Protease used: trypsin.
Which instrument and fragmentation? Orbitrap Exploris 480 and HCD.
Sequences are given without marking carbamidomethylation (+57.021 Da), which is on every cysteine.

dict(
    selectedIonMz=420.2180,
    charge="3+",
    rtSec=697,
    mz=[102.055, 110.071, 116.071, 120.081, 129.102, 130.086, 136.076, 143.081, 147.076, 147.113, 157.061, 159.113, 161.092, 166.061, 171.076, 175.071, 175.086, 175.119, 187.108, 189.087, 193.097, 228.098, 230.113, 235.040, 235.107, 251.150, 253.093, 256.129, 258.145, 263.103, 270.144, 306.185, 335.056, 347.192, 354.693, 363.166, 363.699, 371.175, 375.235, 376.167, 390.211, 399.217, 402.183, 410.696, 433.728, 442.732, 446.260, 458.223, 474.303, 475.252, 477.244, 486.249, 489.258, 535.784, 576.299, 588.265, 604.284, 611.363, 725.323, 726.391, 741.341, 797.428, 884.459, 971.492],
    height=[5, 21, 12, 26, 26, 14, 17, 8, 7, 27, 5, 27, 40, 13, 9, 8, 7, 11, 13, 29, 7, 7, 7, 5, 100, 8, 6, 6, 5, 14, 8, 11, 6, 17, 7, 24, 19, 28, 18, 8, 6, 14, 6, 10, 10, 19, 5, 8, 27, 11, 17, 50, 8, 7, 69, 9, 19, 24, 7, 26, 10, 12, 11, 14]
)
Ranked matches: {"TSVSSAN(deam)HVVTR": "very strong"}
Modified residues: deamidation on N7; Elemental formula: C51H87N17O20; Error: +0.7 ppm; Share of listed intensity explained: 40%; Backbone bonds with an ion: 9 of 11; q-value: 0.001; Measured neutral mass: 1257.632 Da; Stretches of unproven order: T1-S2, V10-T11
Ions assigned:
mz,ion
110.071,immonium H
161.092,a2
171.076,b2-18
175.119,y1
189.087,b2
270.144,b3-18
306.185,y5^2
354.693,y6-18^2
363.699,y6^2
375.235,y3
390.211,y7-18^2
399.217,y7^2
433.728,y8-18^2
442.732,y8^2
474.303,y4
477.244,y9-18^2
486.249,y9^2
535.784,y10^2
611.363,y5
726.391,y6
797.428,y7
884.459,y8
971.492,y9